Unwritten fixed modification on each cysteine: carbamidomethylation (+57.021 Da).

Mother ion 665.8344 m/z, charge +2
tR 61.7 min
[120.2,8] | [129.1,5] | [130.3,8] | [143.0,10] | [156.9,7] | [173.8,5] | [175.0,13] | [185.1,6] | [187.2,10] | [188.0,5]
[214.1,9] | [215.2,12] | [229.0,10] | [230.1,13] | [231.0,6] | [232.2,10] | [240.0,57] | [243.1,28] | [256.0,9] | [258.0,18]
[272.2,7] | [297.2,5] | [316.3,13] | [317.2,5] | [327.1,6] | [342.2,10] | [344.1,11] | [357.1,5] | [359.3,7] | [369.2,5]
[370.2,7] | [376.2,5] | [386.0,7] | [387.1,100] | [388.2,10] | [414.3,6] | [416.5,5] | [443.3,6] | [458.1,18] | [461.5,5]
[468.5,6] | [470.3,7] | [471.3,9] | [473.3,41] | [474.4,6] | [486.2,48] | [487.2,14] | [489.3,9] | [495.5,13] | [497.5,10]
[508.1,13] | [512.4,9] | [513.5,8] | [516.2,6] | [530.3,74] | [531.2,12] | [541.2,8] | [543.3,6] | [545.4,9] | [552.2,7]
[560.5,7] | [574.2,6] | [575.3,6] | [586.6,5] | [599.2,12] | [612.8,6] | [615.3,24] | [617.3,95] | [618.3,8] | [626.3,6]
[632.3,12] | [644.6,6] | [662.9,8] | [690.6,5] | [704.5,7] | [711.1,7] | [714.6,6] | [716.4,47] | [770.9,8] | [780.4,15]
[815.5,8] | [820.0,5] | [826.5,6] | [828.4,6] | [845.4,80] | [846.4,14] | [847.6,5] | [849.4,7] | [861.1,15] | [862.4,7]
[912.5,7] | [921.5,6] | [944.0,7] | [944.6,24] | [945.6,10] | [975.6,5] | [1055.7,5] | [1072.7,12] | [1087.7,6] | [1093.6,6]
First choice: (carb)-TLEVEVSGPGSGR
Match probability: 0.90
Chemical formula: C54H91N17O22
Precursor mass error: +1.3 ppm
Matched intensity: 51%
Cleavages seen: 9 of 12
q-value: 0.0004
Protein: Small ribosomal subunit protein uS11 (rpsK, A9W4R7)
Residues: 81-93
Observed mass: 1329.654 Da
Stretches of unproven order: T1-E3, G10-S11
Fragment matches:
m/z 175.0: y1
m/z 232.2: y2
m/z 376.2: y4
m/z 473.3: y5
m/z 530.3: y6
m/z 617.3: y7
m/z 716.4: y8
m/z 845.4: y9
m/z 944.6: y10
m/z 387.1: b3
m/z 486.2: b4
m/z 615.3: b5
m/z 214.1: y2-H2O
m/z 215.2: y2-NH3
m/z 828.4: y9-NH3
m/z 369.2: b3-H2O
m/z 230.1: a2
m/z 388.2: b3 iso1
m/z 474.4: y5 iso1
m/z 487.2: b4 iso1
m/z 531.2: y6 iso1
m/z 618.3: y7 iso1
m/z 846.4: y9 iso1
m/z 945.6: y10 iso1

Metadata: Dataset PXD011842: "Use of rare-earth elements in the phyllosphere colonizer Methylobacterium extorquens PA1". Sample from Methylorubrum extorquens PA1. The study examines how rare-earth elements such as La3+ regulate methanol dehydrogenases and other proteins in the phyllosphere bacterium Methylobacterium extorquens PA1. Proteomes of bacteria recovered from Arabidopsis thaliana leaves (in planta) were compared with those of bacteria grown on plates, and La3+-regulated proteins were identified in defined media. Conditions of this sample: strain: PA1; material: bacterial cells. Protease used: trypsin. The instrument was Orbitrap Fusion, and the fragmentation method was HCD. Fragment masses are of low resolution, good to about 0.5 m/z.